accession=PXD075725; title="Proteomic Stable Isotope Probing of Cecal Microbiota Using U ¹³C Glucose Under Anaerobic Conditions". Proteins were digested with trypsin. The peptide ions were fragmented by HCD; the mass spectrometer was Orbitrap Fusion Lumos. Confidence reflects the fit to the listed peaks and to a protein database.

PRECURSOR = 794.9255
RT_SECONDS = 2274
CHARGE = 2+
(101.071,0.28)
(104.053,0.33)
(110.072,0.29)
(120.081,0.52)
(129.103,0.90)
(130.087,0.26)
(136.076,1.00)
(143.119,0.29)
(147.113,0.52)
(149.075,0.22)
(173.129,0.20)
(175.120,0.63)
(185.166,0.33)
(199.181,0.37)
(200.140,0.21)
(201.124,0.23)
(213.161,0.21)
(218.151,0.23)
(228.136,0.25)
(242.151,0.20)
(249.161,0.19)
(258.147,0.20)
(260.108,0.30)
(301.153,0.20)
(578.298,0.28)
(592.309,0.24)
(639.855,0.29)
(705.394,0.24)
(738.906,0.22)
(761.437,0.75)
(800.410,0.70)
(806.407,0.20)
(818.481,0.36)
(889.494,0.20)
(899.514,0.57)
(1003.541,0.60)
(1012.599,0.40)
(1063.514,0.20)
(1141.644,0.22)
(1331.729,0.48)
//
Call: VSVNSVNQPAATVFR (highly likely, 90%)
PTMs: none
Formula: C69H113N21O22
Calculated monoisotopic mass: 1587.8369 Da
Mass error: -0.3 ppm
Matched intensity: 21%
Cleavages seen: 4 of 14
Neutral mass: 1587.836 Da
Ions assigned: {"175.12": "y1", "761.44": "y7", "889.49": "y8", "1003.54": "y9", "101.07": "imm. Q", "120.08": "imm. F"}